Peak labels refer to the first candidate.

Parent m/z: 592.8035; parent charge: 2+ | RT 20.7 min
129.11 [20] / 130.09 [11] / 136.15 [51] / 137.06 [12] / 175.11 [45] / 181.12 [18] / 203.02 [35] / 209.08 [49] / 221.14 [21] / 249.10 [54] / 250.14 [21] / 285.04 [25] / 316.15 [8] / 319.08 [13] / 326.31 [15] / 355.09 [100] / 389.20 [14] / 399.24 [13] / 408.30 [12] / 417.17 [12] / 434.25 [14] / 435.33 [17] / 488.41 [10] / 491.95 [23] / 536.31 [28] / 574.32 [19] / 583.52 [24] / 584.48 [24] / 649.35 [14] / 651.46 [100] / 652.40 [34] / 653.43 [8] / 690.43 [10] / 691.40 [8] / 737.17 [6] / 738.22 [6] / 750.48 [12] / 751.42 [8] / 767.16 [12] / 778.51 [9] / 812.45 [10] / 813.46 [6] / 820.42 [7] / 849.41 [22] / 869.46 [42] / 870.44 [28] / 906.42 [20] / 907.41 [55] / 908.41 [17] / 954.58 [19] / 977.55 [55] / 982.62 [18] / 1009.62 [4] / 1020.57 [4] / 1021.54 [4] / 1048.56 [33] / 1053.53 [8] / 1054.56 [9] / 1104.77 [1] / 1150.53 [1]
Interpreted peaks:
* 399.24 = y(3)
* 812.45 = y(6)
* 869.46 = y(7)
* 435.33 = y(7)^2
* 982.62 = y(8)
* 491.95 = y(8)^2
* 1053.53 = y(9)
* 203.02 = b(2)
* 316.15 = b(3)
* 175.11 = y(1) or a(2)
* 536.31 = y(4) or b(5)
* 649.35 = y(5) or b(6)
* 136.15 = Imm-Y
* 813.46 = y(6) 13C
* 870.44 = y(7) 13C
ID: MAIGYLHSHR
Match probability: 0.99
Mods: none | Calculated mass: 1183.5920 Da | Explained intensity: 27% | Backbone bonds with an ion: 5 of 9

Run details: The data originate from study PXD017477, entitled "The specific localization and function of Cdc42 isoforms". Organism: Homo sapiens. The study asks whether the two splice isoforms of CDC42, the ubiquitous (CDC42u) and the brain isoform (CDC42b), bind different partners. GFP-tagged constitutively active forms of each isoform, and a GFP-only control, were expressed in HEK cells and pulled down with GFP-Trap beads. Co-precipitated proteins were identified by LC-MS/MS with 4 replicates per condition. Experimental condition: strain: HEK; material: cell lysate; extract: GFP-Trap immunoprecipitation, on-bead trypsin/LysC digest; time: 2 days after transfection. Proteolytic enzyme: trypsin. Data were collected with HCD fragmentation on Orbitrap Fusion. Low-resolution MS/MS; allow 0.5 m/z on fragment masses.